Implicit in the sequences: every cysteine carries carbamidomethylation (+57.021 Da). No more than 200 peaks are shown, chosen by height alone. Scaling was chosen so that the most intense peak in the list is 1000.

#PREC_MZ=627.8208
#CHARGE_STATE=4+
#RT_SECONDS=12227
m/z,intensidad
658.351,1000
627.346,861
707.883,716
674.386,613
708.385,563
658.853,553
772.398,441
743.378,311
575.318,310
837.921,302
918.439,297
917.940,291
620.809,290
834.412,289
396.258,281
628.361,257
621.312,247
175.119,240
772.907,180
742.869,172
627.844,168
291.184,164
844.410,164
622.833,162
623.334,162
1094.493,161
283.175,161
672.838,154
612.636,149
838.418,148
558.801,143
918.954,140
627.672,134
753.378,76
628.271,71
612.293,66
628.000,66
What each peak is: 558.801 y11²⁺, 575.318 b5, 612.293 y17³⁺, 622.833 y12²⁺, 623.334 y12²⁺ isotope, 658.351 y13²⁺, 658.853 y13²⁺ isotope, 674.386 b6, 707.883 y14²⁺, 708.385 y14²⁺ isotope, 772.398 y15²⁺, 834.412 b7, 837.921 y16²⁺, 838.418 y16²⁺ isotope, 917.940 y17²⁺, 918.439 y17²⁺ isotope, 1094.493 b9
ID: KAVFEVCMEVAQAIVRDGEGATK (good)
Mods: only the fixed ones
Chemical formula: C107H178N30O35S2
Calculated mass: 2507.2512 Da
Bond coverage: 8 of 22
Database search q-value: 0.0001
Protein match: Arginine biosynthesis bifunctional protein ArgJ (argJ, P59612)
Protein positions: 258-280
Taxon: Pseudomonas putida
Neutral mass: 2507.254 Da
Residues the ladder does not order: K1-E5, A13-K23

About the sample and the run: The sample comes from Pseudomonas putida KT2440. The sample: strain: PaW85 (KT2440 isogenic); material: whole cells; genotype: wild type; medium: M9 glucose + casamino acids; time: mid-log phase. The sample was digested using trypsin. Measurements were performed with LTQ Orbitrap XL as the instrument.